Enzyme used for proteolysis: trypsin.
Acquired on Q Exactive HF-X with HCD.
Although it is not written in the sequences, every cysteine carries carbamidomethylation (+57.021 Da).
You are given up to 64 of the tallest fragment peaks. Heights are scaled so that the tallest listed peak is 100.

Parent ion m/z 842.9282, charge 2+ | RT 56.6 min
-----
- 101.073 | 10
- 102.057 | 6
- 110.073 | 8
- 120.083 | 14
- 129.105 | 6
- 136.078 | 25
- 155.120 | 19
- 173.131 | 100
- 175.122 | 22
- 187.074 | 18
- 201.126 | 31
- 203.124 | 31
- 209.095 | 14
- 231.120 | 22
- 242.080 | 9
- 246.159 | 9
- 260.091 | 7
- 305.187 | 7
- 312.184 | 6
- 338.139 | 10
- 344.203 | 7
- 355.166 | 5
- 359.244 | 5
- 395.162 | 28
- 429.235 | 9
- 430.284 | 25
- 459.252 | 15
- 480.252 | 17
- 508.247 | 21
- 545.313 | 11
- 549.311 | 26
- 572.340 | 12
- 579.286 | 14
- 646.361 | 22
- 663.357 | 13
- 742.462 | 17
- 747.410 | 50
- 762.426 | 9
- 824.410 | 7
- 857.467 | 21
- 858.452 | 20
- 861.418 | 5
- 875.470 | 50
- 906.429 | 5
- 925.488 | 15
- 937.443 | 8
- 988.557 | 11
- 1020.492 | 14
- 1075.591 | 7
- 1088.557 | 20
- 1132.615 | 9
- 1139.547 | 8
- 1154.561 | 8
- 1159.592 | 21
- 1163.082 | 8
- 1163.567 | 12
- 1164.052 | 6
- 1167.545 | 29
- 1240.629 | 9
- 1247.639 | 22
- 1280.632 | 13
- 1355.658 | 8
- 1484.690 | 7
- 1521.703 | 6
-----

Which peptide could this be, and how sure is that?
- EPEGLAYYVNPFTGK: high, 99%

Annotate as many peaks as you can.
305.187 is y3, 549.311 is y5, 663.357 is y6, 762.426 is y7, 925.488 is y8, 1088.557 is y9, 1159.592 is y10, 129.105 is y1-H2O, 209.095 is b2-H2O, 338.139 is b3-H2O, 395.162 is b4-H2O, 508.247 is b5-H2O, 579.286 is b6-H2O, 1521.703 is b14-NH3, 102.057 is a1, 120.083 is immonium F, 136.078 is immonium Y

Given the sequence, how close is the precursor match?
The deviation from the calculated m/z of 842.9145 is +16.3 ppm.

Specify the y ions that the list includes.
y3, y5, y6, y7, y8, y9 and y10.

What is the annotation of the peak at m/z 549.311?
The signal at m/z 549.311 is annotated y5: the last 5 residues (PFTGK), charge 1+.